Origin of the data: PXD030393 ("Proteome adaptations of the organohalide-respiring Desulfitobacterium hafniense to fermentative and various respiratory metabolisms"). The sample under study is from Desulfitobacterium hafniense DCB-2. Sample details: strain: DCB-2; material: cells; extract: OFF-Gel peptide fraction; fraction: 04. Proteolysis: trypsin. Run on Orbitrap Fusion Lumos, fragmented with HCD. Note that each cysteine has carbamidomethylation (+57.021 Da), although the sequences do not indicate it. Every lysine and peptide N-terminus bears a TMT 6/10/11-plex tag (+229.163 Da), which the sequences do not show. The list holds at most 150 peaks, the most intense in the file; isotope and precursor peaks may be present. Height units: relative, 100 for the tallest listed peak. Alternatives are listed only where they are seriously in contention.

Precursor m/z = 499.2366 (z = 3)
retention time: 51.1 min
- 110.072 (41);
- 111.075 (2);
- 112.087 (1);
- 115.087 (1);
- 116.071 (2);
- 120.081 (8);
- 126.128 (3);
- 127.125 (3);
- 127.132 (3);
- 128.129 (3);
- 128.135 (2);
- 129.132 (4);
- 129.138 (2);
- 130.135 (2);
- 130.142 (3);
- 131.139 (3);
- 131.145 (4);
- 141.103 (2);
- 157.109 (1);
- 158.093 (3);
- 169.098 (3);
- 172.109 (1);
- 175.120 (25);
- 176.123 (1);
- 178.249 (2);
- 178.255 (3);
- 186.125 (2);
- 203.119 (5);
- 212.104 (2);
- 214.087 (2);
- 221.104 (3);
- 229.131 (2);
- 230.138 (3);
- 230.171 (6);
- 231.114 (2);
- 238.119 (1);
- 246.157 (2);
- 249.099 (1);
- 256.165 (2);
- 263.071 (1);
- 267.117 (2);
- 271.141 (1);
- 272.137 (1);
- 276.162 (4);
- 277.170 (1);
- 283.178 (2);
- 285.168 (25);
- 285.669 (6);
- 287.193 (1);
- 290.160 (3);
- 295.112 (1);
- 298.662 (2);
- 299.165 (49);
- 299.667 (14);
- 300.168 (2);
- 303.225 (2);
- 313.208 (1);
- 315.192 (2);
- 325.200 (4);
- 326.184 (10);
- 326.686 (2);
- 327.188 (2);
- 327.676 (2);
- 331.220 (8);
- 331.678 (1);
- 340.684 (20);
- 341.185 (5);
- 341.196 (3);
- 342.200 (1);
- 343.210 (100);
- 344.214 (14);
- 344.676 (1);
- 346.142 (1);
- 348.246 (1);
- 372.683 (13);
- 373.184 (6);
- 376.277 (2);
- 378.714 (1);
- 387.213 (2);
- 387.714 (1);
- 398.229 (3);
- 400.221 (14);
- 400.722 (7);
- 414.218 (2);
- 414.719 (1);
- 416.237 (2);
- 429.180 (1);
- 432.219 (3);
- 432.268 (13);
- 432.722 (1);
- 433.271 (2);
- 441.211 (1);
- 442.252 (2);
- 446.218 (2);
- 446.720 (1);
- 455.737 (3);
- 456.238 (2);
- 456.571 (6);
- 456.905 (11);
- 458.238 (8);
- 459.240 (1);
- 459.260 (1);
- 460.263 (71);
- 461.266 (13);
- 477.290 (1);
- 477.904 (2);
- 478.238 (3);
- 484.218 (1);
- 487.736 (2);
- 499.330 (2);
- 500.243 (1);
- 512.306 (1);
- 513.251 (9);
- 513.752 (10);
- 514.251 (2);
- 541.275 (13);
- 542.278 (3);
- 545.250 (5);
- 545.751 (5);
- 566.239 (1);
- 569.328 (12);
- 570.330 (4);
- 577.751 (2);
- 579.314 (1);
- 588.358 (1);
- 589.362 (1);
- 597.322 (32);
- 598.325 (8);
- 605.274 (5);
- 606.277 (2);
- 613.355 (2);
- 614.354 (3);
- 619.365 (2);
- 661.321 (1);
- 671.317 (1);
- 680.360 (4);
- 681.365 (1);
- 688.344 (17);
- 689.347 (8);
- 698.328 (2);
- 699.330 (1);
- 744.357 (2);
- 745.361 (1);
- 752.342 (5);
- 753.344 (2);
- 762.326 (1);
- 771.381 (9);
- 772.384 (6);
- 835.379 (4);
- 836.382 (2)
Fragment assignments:
- 110.072: H immonium
- 111.075: H immonium M+1
- 112.087: R-NH3 immonium
- 120.081: F immonium
- 126.128: tag reporter
- 127.125: tag reporter
- 127.132: tag reporter
- 128.129: tag reporter
- 128.135: tag reporter
- 129.132: tag reporter
- 129.138: tag reporter
- 130.135: tag reporter
- 130.142: tag reporter
- 131.139: tag reporter
- 131.145: tag reporter
- 141.103: PA-CO internal
- 157.109: y1-H2O
- 158.093: y1-NH3
- 169.098: PA internal
- 172.109: y3²⁺
- 175.120: y1
- 176.123: y1 M+1
- 229.131: y2-NH3
- 230.171: cleaved tag
- 246.157: y2
- 263.071: M[+15.9949]D internal
- 267.117: M[+15.9949]F-CO internal
- 290.160: b3-H2O²⁺
- 295.112: M[+15.9949]F internal
- 299.165: b3²⁺
- 299.667: b3²⁺ M+1
- 300.168: b3²⁺ M+2
- 303.225: a1
- 325.200: y3-H2O
- 326.184: y3-NH3
- 327.188: y3-NH3 M+1
- 331.220: b1
- 343.210: y3
- 344.214: y3 M+1
- 372.683: b4²⁺
- 373.184: b4²⁺ M+1
- 432.268: a2
- 433.271: a2 M+1
- 441.211: y4-NH3
- 442.252: b2-H2O
- 446.218: b5²⁺
- 446.720: b5²⁺ M+1
- 458.238: y4
- 459.240: y4 M+1
- 460.263: b2
- 461.266: b2 M+1
- 477.904: precursor-CH4SO³⁺
- 541.275: y5-CH4SO
- 542.278: y5-CH4SO M+1
- 569.328: a3
- 570.330: a3 M+1
- 579.314: b3-H2O
- 597.322: b3
- 598.325: b3 M+1
- 605.274: y5
- 606.277: y5 M+1
- 680.360: b4-CH4SO
- 681.365: b4-CH4SO M+1
- 688.344: y6-CH4SO
- 689.347: y6-CH4SO M+1
- 744.357: b4
- 745.361: b4 M+1
- 752.342: y6
- 753.344: y6 M+1
- 835.379: y7-CH4SO
- 836.382: y7-CH4SO M+1
Sequences that fit:
- TEHM[+15.9949]FM[+15.9949]DPAR (very high)
Calculated monoisotopic mass: 1494.6798 Da | Bond coverage: 9 of 9 | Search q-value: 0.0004 | Observed mass: 1494.688 Da | Stretches of unproven order: none